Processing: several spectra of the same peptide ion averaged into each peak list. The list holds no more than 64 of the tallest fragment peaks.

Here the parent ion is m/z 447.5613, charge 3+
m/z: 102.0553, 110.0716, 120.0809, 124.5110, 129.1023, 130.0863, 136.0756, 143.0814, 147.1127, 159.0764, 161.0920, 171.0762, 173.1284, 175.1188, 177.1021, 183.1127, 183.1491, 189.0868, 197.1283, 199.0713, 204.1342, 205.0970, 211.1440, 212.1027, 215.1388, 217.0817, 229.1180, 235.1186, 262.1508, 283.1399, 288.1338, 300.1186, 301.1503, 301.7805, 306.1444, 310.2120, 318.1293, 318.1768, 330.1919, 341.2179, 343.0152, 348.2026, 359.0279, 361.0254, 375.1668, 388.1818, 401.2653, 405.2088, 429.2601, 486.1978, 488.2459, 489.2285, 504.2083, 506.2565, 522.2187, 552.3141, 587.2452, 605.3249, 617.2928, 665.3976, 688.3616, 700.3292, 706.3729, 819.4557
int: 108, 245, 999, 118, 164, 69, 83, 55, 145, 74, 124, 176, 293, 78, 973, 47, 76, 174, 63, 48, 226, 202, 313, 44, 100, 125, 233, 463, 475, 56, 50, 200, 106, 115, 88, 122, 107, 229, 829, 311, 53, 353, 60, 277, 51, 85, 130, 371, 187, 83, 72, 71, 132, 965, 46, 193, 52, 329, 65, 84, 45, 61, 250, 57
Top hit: GFTSEITVTSNGK (confidence 0.99)
Modified residues: none | Chemical formula: C57H93N15O22 | Matched intensity: 56% | Cleavages seen: 10 of 12 | Organism: Escherichia coli | Order not fixed by the main ion series: G1-F2, S4-E5
Ions assigned: 102.06 = Imm-E, 120.08 = Imm-F, 129.10 = y1-H2O, 130.09 = y1-NH3, 147.11 = y1, 161.09 = int. TS-CO, 171.08 = int. TS-H2O, 177.10 = a2, 189.09 = int. TS, 197.13 = int. IT-H2O, 199.07 = int. SE-H2O, 204.13 = y2, 205.10 = b2, 215.14 = int. IT, 217.08 = int. SE, 288.13 = b3-H2O, 300.12 = int. TSE-H2O, 301.15 = y3-NH3, 306.14 = b3, 318.13 = int. TSE, 318.18 = y3, 375.17 = b4-H2O, 388.18 = y4-NH3, 405.21 = y4, 488.25 = y5-H2O, 489.23 = y5-NH3, 504.21 = b5-H2O, 506.26 = y5, 522.22 = b5, 605.32 = y6, 617.29 = b6-H2O, 688.36 = y7-H2O, 706.37 = y7, 819.46 = y8

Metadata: The analysed material came from Escherichia coli. The peptide ions were fragmented by HCD.